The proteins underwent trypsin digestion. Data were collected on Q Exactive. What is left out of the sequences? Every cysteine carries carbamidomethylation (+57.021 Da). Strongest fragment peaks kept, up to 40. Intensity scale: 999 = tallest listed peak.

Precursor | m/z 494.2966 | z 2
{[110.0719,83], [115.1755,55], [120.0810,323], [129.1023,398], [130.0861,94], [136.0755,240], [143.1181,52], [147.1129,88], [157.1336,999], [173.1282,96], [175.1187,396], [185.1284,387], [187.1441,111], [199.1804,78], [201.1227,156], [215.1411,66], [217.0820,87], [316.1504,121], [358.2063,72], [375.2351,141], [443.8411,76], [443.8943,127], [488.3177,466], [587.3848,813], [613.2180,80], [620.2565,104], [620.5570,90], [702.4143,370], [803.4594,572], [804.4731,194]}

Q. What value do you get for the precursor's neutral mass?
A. Computed: 986.579 Da. Method: (m/z − 1.00728) × 2.

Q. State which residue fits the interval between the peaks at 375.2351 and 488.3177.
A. The residue mass of leucine or isoleucine (L/I) is 113.0841, which matches the gap of 113.0826.

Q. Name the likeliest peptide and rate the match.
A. {"ALTDVLTVR": "99%"}

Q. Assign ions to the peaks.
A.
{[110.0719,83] [none], [115.1755,55] [none], [120.0810,323] [none], [129.1023,398] [none], [130.0861,94] [none], [136.0755,240] [none], [143.1181,52] [none], [147.1129,88] [none], [157.1336,999] [a2+], [173.1282,96] [int. TV-CO], [175.1187,396] [y1+], [185.1284,387] [b2+], [187.1441,111] [none], [199.1804,78] [none], [201.1227,156] [int. TV], [215.1411,66] [none], [217.0820,87] [int. TD], [316.1504,121] [int. TDV], [358.2063,72] [y3-NH3+], [375.2351,141] [y3+], [443.8411,76] [none], [443.8943,127] [none], [488.3177,466] [y4+], [587.3848,813] [y5+], [613.2180,80] [none], [620.2565,104] [none], [620.5570,90] [none], [702.4143,370] [y6+], [803.4594,572] [y7+], [804.4731,194] [none]}

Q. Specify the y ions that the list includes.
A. y1, y3, y4, y5, y6 and y7.

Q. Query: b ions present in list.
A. b2.

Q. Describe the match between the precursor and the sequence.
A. theoretical_mz=494.2953; error=+2.6 ppm.